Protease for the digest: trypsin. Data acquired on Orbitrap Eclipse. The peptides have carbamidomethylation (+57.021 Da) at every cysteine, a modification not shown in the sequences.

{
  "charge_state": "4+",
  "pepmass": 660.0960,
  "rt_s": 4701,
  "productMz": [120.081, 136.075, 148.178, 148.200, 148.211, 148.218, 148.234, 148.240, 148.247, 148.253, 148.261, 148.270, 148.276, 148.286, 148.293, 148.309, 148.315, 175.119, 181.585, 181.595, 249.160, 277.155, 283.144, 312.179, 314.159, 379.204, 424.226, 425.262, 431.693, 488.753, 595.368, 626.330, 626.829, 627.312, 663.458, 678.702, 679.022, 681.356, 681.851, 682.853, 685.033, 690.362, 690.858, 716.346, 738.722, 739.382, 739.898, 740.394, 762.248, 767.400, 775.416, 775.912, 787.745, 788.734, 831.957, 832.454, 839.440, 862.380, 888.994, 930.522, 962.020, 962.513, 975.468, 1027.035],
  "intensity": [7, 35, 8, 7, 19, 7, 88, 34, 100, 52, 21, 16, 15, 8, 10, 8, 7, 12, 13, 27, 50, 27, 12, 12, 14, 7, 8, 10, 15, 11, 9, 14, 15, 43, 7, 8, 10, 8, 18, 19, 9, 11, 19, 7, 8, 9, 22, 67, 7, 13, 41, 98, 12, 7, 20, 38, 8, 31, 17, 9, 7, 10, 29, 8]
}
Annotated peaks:
y_1 +R	175.119
y_2 +H	312.179
y_3 +I	425.262
y_5 +GI	595.368
y_10^2	626.330
y_11^2 +Q	690.362
y_12^2 +V	739.898
y_13^2 +A	775.416
y_14^2 +L	831.957
y_16^2 +M[+15.9949]L	962.020
y_18^3 +YQ	738.722
y_19^3 +F	787.745
b_2 +LY	277.155
b_3 +F	424.226
b_6 +YQM[+15.9949]	862.380
b_7 +L	975.468
y_11-H2O^2	681.356
y_11-NH3^2	681.851
a_2	249.160
imm. F	120.081
imm. Y	136.075
y_10^2 iso1	626.829
y_14^2 iso1	832.454
Leading candidate: LYFYQM[+15.9949]LLAVQYLHENGIIHR
Confidence: near certain
Modifications: oxidation on M6; Molecular formula: C124H185N31O31S; Calculated mass: 2636.3573 Da; Backbone bonds with an ion: 13 of 20; Neutral mass: 2636.355 Da